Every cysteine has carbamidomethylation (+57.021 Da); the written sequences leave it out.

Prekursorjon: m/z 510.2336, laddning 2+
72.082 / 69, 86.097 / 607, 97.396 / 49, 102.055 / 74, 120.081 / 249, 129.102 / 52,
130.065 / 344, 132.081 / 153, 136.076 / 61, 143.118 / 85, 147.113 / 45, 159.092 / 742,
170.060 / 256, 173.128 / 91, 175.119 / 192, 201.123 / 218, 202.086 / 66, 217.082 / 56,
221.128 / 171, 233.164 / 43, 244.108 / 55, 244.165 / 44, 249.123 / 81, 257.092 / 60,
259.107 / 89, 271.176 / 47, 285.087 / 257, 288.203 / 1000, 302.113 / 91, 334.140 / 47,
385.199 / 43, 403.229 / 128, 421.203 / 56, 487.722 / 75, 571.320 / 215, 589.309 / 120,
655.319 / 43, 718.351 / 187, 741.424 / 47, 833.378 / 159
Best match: WDEWDLR (99%)
Elemental formula: C47H62N12O14; Theoretical neutral mass: 1018.4508 Da; Matched intensity: 52%; Termini: one end was not made by the enzyme
Interpreted peaks: y2 288.203 | W immonium 159.092 | L/I immonium 86.097 | y1 175.119 | y5 718.351 | y6 833.378 | y3 403.229 | y4 589.309 | b2 302.113 | E immonium 102.055 | y2-NH3 271.176

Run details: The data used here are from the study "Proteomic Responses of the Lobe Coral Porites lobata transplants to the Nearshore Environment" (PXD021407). Taxon: Porites lobata. Sample conditions: material: coral fragment; extract: host S9 post-mitochondrial protein fraction, tryptic digest. The sample was digested using trypsin. Acquired on Q Exactive with HCD.